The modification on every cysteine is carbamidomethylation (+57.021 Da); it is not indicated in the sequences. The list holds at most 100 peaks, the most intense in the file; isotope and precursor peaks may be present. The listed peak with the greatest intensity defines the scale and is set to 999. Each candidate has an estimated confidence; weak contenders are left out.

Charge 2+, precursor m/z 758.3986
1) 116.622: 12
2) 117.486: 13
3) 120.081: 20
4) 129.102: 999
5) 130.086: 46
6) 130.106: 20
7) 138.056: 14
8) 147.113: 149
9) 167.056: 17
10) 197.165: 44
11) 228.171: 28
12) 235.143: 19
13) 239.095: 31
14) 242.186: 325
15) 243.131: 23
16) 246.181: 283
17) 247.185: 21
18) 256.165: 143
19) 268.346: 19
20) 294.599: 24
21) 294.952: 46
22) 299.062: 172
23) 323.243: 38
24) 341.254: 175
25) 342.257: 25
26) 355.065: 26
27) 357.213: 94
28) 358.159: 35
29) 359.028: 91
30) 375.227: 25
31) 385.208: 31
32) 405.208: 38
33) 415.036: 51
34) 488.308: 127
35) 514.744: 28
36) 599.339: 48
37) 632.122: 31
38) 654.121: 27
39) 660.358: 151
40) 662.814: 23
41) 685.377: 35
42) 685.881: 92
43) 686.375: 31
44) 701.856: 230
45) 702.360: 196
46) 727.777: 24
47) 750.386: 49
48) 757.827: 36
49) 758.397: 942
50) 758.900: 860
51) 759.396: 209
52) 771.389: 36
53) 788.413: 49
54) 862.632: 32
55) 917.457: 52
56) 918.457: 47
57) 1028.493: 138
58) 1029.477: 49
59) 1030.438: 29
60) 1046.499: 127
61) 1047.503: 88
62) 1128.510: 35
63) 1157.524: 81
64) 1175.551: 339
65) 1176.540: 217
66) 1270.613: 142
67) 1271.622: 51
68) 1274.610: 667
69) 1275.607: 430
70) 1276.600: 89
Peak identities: 129.102 [y1-H2O], 130.086 [y1-NH3], 130.106 [y1-H2O M+1], 147.113 [y1], 228.171 [y2-H2O], 242.186 [b2], 243.131 [internal-IE], 246.181 [y2], 247.185 [y2 M+1], 323.243 [b3-H2O], 341.254 [b3], 342.257 [b3 M+1], 357.213 [y3-H2O], 358.159 [internal-VEE], 375.227 [y3], 488.308 [y4], 514.744 [b9(2+)], 599.339 [b5], 660.358 [y6], 701.856 [y12(2+)], 702.360 [y12(2+) M+1], 758.397 [precursor(2+)], 758.900 [precursor(2+) M+1], 759.396 [precursor(2+) M+2], 771.389 [y7-NH3], 788.413 [y7], 917.457 [y8], 918.457 [y8 M+1], 1028.493 [b9], 1029.477 [y9-NH3], 1046.499 [y9], 1047.503 [y9 M+1], 1157.524 [y10-H2O], 1175.551 [y10], 1270.613 [b11], 1271.622 [b11 M+1], 1274.610 [y11], 1275.607 [y11 M+1], 1276.600 [y11 M+2]
Rank 1: IKVEEEQGDIEVK (prob. 0.99)
Modified residues: none | Monoisotopic mass: 1514.7828 Da | Organism: Homo sapiens | Neutral mass: 1514.783 Da

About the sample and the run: Material from Homo sapiens was analysed. Ion dissociation was performed by HCD.